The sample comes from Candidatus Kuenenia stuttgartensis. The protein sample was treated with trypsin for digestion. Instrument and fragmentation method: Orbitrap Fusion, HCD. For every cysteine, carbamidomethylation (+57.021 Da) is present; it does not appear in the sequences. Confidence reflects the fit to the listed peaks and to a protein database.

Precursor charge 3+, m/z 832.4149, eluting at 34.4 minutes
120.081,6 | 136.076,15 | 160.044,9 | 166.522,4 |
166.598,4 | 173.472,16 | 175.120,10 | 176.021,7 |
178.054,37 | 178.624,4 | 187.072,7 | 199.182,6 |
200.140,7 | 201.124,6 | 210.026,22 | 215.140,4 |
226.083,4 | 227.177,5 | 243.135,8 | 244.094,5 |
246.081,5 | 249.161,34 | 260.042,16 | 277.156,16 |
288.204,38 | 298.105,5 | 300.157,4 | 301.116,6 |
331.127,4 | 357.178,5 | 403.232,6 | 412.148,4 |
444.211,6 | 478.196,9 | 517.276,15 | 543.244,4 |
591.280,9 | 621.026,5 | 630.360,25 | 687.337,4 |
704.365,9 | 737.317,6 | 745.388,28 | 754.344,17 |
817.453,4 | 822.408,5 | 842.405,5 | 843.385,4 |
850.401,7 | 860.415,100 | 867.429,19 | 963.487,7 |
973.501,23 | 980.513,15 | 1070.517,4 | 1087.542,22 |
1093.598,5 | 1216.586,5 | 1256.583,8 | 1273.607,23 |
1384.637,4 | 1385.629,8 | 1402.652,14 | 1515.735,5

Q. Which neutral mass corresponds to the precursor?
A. Subtract 1.00728 from the m/z and multiply the result by 3: 2494.223 Da.

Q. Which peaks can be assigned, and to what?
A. 175.12 -> y(1) +R, 288.20 -> y(2) +L, 403.23 -> y(3) +D, 517.28 -> y(4) +N, 630.36 -> y(5) +L, 745.39 -> y(6) +D, 860.42 -> y(7) +D, 973.50 -> y(8) +I, 1087.54 -> y(9) +N, 1216.59 -> y(10) +E, 1273.61 -> y(11) +G, 1402.65 -> y(12) +E, 1515.74 -> y(13) +I, 277.16 -> b(2) +YI, 754.34 -> b(6), 867.43 -> b(7) +I, 980.51 -> b(8) +L, 1093.60 -> b(9) +I, 842.41 -> y(7)-H2O, 843.39 -> y(7)-NH3, 1070.52 -> y(9)-NH3, 1256.58 -> y(11)-NH3, 1384.64 -> y(12)-H2O, 1385.63 -> y(12)-NH3, 737.32 -> b(6)-NH3, 850.40 -> b(7)-NH3, 963.49 -> b(8)-NH3, 249.16 -> a(2), 187.07 -> EG internal, 199.18 -> IL-CO internal, 215.14 -> EI-CO internal, 226.08 -> NE-H2O internal, 227.18 -> IL internal, 243.14 -> EI internal, 244.09 -> NE internal, 300.16 -> IEG internal, 301.12 -> GEN internal, 331.13 -> SNE internal, 357.18 -> NEI internal, 444.21 -> SNEI internal, 478.20 -> FSNE internal, 120.08 -> Imm-F, 136.08 -> Imm-Y

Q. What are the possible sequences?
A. YIFSNEILIEGENIDDLNDLR (prob. 99%)

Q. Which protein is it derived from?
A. Uncharacterized protein (KSMBR1_3706, A0A2C9CJT6, Kuenenia stuttgartiensis), residues 60 to 80 (shared; other genes: 1).

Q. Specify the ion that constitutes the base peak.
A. For m/z 860.415, the assignment is y(7): the last 7 residues (DDLNDLR), charge 1+.